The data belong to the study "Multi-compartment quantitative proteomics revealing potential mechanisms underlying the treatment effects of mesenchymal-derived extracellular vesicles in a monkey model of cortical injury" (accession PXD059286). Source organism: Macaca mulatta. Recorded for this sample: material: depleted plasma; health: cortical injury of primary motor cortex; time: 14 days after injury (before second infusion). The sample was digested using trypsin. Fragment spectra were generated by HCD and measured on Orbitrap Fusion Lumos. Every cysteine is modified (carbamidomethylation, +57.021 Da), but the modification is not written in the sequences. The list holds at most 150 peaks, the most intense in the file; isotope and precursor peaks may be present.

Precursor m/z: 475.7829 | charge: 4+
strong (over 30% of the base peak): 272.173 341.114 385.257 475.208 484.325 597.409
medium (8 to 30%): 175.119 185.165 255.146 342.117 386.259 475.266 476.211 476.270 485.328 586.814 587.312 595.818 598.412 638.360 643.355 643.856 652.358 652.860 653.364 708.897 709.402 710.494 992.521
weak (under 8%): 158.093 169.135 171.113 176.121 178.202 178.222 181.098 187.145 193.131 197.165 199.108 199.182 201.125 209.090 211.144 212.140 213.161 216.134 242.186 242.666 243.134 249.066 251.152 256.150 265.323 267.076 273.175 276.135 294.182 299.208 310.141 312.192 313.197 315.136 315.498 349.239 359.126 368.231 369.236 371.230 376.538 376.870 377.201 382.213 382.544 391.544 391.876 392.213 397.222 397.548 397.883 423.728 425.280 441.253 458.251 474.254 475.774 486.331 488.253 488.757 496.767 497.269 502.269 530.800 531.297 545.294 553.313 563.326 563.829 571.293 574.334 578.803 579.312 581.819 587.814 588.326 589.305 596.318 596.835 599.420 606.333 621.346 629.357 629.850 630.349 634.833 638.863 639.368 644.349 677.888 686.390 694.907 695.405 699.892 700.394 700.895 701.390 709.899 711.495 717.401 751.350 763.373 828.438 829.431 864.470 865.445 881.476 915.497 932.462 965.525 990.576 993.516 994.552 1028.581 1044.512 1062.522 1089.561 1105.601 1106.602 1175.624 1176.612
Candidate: KLEMSKFQPTLLVLPR (0.99)
PTMs: none
Formula: C88H150N22O22S
Theoretical neutral mass: 1899.1016 Da
Precursor mass error: +0.5 ppm
Explained intensity: 65%
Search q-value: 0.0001
Neutral mass: 1899.102 Da
Residues whose order the peaks leave open: K1-L2
Fragment matches:
175.119: y_1
272.173: y_2
385.257: y_3
193.131: y_3++
484.325: y_4
242.666: y_4++
597.409: y_5
299.208: y_5++
710.494: y_6
242.186: b_2
371.230: b_3
502.269: b_4
589.305: b_5
717.401: b_6
864.470: b_7
992.521: b_8
496.767: b_8++
545.294: b_9++
595.818: b_10++
397.548: b_10+++
652.358: b_11++
708.897: b_12++
158.093: y_1-NH3
255.146: y_2-NH3
368.231: y_3-NH3
571.293: b_5-H2O
423.728: b_7-H2O++
488.253: b_8-NH3++
586.814: b_10-H2O++
643.355: b_11-H2O++
699.892: b_12-H2O++
171.113: internal PT-CO
181.098: internal PT-H2O
185.165: internal LV-CO
199.108: internal PT
211.144: internal LP
213.161: internal LV
216.134: internal SK
243.134: internal LE
276.135: internal FQ
294.182: internal PTL-H2O
312.192: internal PTL
425.280: internal PTLL
176.121: y_1 iso1
256.150: y_2-NH3 iso1
273.175: y_2 iso1
369.236: y_3-NH3 iso1
386.259: y_3 iso1
397.883: b_10+++ iso1
485.328: y_4 iso1
486.331: y_4 iso2
488.757: b_8-NH3++ iso1
497.269: b_8++ iso1
587.312: b_10-H2O++ iso1
587.814: b_10-H2O++ iso2
596.318: b_10++ iso1
598.412: y_5 iso1
599.420: y_5 iso2
643.856: b_11-H2O++ iso1
652.860: b_11++ iso1
653.364: b_11++ iso2
700.394: b_12-H2O++ iso1
700.895: b_12-H2O++ iso2
709.402: b_12++ iso1
709.899: b_12++ iso2
711.495: y_6 iso1
993.516: b_8 iso1